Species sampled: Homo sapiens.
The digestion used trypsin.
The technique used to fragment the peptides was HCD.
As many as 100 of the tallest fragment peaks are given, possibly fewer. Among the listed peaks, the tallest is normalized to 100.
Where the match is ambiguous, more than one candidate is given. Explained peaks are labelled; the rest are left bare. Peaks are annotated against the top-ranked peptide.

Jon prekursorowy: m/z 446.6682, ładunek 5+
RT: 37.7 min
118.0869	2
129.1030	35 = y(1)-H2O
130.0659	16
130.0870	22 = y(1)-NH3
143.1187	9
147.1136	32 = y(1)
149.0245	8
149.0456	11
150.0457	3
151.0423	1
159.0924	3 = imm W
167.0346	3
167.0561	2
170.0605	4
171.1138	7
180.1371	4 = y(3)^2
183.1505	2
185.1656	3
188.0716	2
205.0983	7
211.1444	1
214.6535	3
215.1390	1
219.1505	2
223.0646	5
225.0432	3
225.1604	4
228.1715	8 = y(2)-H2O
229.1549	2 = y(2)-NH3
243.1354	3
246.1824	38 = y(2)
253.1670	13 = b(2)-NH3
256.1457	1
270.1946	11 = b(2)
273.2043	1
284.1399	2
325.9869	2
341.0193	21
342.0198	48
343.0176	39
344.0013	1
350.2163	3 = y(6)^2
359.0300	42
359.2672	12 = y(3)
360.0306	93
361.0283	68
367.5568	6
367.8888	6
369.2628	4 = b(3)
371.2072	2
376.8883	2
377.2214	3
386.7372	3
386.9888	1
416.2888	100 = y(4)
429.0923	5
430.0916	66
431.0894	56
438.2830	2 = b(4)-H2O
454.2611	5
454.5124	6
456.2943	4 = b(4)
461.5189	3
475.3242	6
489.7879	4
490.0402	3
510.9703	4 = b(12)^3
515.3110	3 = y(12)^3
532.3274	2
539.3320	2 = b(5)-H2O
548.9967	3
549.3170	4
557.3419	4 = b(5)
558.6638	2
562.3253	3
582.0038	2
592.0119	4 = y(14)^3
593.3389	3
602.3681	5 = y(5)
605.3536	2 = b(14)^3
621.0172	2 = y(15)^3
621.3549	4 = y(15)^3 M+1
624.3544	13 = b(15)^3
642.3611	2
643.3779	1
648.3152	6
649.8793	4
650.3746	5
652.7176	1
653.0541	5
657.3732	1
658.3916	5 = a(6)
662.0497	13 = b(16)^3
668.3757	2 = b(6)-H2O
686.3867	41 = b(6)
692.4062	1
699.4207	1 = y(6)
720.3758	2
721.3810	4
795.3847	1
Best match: LRVSTELRYRKQPWGLVK 99%
Mass error: +6.3 ppm
Intensity explained: 38%
Bond coverage: 11 of 17
Taxon: Homo sapiens